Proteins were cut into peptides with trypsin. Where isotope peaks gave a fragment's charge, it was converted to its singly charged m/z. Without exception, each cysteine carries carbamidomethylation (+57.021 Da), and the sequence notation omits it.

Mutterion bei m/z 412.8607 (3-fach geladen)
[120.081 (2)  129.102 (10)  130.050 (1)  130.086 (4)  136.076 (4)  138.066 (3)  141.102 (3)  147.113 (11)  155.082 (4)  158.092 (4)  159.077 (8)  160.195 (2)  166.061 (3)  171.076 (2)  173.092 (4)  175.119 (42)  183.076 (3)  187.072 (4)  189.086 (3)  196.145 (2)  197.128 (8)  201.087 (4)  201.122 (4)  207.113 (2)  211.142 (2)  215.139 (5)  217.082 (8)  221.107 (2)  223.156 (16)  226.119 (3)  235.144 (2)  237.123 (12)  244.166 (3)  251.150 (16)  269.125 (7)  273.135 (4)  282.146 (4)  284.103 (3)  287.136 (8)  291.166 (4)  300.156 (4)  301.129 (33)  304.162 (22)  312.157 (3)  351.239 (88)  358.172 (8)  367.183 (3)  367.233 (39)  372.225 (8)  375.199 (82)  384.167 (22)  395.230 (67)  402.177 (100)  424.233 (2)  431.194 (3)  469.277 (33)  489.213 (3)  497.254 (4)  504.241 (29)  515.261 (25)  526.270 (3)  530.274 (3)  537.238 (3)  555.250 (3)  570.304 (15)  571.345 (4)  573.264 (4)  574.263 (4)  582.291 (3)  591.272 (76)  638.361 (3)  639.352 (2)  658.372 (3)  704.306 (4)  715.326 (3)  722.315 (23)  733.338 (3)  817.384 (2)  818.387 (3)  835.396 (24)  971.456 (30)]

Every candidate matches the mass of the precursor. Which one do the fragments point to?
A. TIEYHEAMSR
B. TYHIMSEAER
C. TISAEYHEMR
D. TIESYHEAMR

B fits best. Matched b and y ions per candidate: 2 for A, 10 for B, 2 for C and 2 for D.

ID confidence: very strong, 99%
Peak labels: 175.119 y1 | 304.162 y2 | 375.199 y3 | 504.241 y4 | 591.272 y5 | 722.315 y6 | 835.396 y7 | 402.177 b3 | 515.261 b4 | 733.338 b6 | 158.092 y1-NH3 | 287.136 y2-NH3 | 358.172 y3-NH3 | 573.264 y5-H2O | 704.306 y6-H2O | 817.384 y7-H2O | 384.167 b3-H2O | 497.254 b4-H2O | 715.326 b6-H2O | 237.123 a2 | 173.092 EA-CO internal | 183.076 EA-H2O internal | 189.086 SE-CO internal | 201.087 EA internal | 217.082 SE internal | 223.156 HI-CO internal | 251.150 HI internal | 273.135 YH-CO internal | 301.129 YH internal | 136.076 imm(Y)